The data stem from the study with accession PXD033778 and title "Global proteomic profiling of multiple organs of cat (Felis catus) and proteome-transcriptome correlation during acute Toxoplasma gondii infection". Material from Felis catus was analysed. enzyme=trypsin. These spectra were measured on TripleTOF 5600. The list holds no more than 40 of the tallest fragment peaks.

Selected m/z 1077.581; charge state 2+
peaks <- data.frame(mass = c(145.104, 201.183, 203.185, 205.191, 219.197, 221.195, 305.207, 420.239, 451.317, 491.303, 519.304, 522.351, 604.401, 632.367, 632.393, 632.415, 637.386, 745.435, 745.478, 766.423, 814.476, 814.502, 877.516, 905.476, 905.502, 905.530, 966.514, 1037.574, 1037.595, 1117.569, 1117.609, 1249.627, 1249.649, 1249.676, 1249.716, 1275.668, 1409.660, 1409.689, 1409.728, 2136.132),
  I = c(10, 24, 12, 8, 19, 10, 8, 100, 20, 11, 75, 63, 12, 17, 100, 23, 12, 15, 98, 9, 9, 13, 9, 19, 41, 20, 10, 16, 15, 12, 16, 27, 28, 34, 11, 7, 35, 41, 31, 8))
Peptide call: (itraq8)-DVLIC(cam)PDASLEDAK(itraq8) (almost certain, 99%)
Formula: C79[13C]14H156N22[15N]2O31S
Monoisotopic mass: 2153.1499 Da
Share of listed intensity explained: 61%
Cleavages seen: 11 of 13
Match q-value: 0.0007
Protein: DJ-1/PfpI domain-containing protein (PARK7, A0ABI7ZWL6)
Residues: 49-62
Species: Felis catus
Measured neutral mass: 2153.147 Da
Order not shown by the fragments: P6-D7, A8-S9
Identified fragments:
* 451.317 = y_1
* 522.351 = y_2
* 637.386 = y_3
* 766.423 = y_4
* 1037.574 = y_7
* 1249.649 = y_9
* 1409.689 = y_10
* 420.239 = b_1
* 519.304 = b_2
* 632.393 = b_3
* 745.478 = b_4
* 905.502 = b_5
* 1117.569 = b_7
* 1275.668 = b_9
* 491.303 = a_2
* 604.401 = a_3